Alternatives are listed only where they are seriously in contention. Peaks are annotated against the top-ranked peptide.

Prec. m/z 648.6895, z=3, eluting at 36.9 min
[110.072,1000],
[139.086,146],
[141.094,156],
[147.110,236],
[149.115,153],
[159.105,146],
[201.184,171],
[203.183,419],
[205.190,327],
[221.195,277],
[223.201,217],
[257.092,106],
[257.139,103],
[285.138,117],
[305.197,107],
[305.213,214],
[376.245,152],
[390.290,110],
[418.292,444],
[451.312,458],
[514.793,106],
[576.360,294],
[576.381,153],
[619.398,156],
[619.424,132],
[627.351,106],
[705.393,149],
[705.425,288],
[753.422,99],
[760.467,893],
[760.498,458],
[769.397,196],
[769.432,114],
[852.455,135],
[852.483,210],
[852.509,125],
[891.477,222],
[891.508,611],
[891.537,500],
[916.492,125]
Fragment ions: 110.07 [immonium H], 891.54 [b6], 451.31 [y1], 760.50 [b5], 418.29 [b1], 576.36 [b3], 305.21 [intact tag], 852.48 [y5-CH4SO], 916.49 [y5], 769.43 [y4], 514.79 [b7++]
Match: (+304.21)-LTGAIMHFGNM(+15.99)K(+304.21)
Match probability: 98%
Chemical formula: C72[13C]14H142N22[15N]2O22S2
Error: -5.9 ppm
Cleavages seen: 7 of 11
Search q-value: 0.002
Measured neutral mass: 1943.047 Da

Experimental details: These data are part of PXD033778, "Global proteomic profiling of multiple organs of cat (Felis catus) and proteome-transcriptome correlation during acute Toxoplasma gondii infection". The specimen is from Felis catus. Sample details: time: 7 days post-infection. Digestion: trypsin. Mass spectrometer: TripleTOF 5600.